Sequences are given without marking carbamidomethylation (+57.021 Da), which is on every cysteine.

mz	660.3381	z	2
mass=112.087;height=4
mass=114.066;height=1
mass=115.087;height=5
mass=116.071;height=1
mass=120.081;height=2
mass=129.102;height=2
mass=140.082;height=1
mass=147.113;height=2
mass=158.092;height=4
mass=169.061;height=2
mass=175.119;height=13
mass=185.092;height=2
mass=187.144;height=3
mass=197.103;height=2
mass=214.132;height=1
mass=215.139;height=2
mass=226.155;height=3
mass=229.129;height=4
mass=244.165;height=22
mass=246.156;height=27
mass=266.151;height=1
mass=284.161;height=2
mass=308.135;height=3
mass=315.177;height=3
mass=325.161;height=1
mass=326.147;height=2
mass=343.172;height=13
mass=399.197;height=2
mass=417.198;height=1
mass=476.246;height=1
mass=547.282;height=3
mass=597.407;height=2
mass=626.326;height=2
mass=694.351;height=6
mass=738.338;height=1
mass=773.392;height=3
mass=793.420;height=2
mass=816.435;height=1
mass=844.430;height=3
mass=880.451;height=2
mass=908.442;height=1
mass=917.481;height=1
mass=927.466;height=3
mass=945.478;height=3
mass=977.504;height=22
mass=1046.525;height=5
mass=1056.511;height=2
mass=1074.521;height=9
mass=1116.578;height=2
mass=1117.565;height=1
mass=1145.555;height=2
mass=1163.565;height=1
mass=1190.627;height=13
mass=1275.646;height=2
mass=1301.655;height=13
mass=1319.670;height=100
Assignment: EGRPSVFATEAR (confident)
PTMs: none | Monoisotopic mass: 1318.6630 Da | Error: -1.0 ppm | Intensity explained: 79% | Bond coverage: 10 of 11 | Measured neutral mass: 1318.662 Da
Peaks accounted for: 112.087 is imm R-NH3; 120.081 is imm F; 158.092 is y1-NH3+; 169.061 is b2-H2O+; 175.119 is y1+; 185.092 is int PS; 214.132 is int GR; 229.129 is y2-NH3+; 246.156 is y2+; 266.151 is int PSV-H2O; 284.161 is int PSV; 315.177 is a3+; 325.161 is b3-H2O+; 326.147 is b3-NH3+; 343.172 is b3+; 476.246 is y4+; 547.282 is y5+; 626.326 is b6+; 694.351 is y6+; 773.392 is b7+; 793.420 is y7+; 816.435 is a8+; 844.430 is b8+; 880.451 is y8+; 917.481 is a9+; 927.466 is b9-H2O+; 945.478 is b9+; 977.504 is y9+; 1046.525 is a10+; 1056.511 is b10-H2O+; 1074.521 is b10+; 1116.578 is y10-NH3+; 1117.565 is a11+; 1145.555 is b11+; 1190.627 is y11+; 1319.670 is parent+

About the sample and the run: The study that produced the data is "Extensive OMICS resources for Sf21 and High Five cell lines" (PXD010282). The study covers Spodoptera frugiperda and Trichoplusia ni. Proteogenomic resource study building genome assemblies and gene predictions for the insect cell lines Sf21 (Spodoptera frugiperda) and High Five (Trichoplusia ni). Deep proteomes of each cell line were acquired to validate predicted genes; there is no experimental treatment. Sample details: strain: Sf21; material: cells; extract: tryptic peptides, high pH reversed-phase prefractionated; method: MaxQuant Andromeda peak list, HCD FTMS. The protease used was trypsin. Fragments with a clear isotope pattern were recalculated as singly charged ions.